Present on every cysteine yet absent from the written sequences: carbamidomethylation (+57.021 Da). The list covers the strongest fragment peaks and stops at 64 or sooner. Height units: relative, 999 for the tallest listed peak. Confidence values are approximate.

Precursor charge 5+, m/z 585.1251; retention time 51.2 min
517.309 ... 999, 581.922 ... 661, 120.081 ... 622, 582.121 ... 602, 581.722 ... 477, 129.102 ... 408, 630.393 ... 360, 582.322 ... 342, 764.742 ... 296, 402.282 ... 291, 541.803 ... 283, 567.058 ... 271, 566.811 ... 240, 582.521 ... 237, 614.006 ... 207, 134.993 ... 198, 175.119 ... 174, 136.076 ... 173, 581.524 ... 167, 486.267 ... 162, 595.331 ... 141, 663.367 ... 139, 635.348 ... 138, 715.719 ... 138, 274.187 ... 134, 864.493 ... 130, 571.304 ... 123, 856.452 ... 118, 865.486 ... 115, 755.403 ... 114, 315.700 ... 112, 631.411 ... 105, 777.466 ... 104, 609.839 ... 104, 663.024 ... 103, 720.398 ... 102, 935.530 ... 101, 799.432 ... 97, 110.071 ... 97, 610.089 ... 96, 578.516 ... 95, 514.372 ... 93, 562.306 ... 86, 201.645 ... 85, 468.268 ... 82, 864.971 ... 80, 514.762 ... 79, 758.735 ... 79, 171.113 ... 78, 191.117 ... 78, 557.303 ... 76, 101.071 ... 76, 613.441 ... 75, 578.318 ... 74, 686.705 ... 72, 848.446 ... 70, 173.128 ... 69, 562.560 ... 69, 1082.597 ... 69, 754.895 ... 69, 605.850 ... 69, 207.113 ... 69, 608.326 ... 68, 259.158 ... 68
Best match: (+43.01)-VKKDEKEQIKTLNNKFASFIDKVR
P(correct): 90%
Modifications: carbamylation on the N-terminus | Mass error: -8.3 ppm | Taxon: Homo sapiens | Observed mass: 2920.589 Da
Matched peaks: y(1) +R = 175.119 | y(2) +V = 274.187 | y(3) +K = 402.282 | y(3)^2+ = 201.645 | y(4) +D = 517.309 | y(4)^2+ = 259.158 | y(5) +I = 630.393 | y(5)^2+ = 315.700 | y(6) +F = 777.466 | y(7) +S = 864.493 | y(8) +A = 935.530 | y(8)^2+ = 468.268 | y(9) +F = 1082.597 | y(9)^2+ = 541.803 | y(10)^2+ +K = 605.850 | b(18)^3+ = 715.719 | b(19)^3+ +F = 764.742 | b(9)-H2O^2+ = 562.306 | p-H2O^5+ = 581.524 | p-NH3^5+ = 581.722 | Q immonium = 101.071 | F immonium = 120.081 | p-NH3^5+ isotope = 581.922 | p-NH3^5+ 2nd isotope = 582.121 | p-NH3^5+ 3rd isotope = 582.322

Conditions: In terms of species, the sample is from Homo sapiens. The sample: run type: fraction series; material: ureter tissue; clinical group: healthy; extract: whole tissue protein extract, OFFGel isoelectric focusing prefractionation, tryptic digest; method: Q Exactive, 120 min reversed-phase gradient, DDA; fraction: OFFGel fraction 9. Cleavage enzyme: trypsin. Acquired with HCD fragmentation.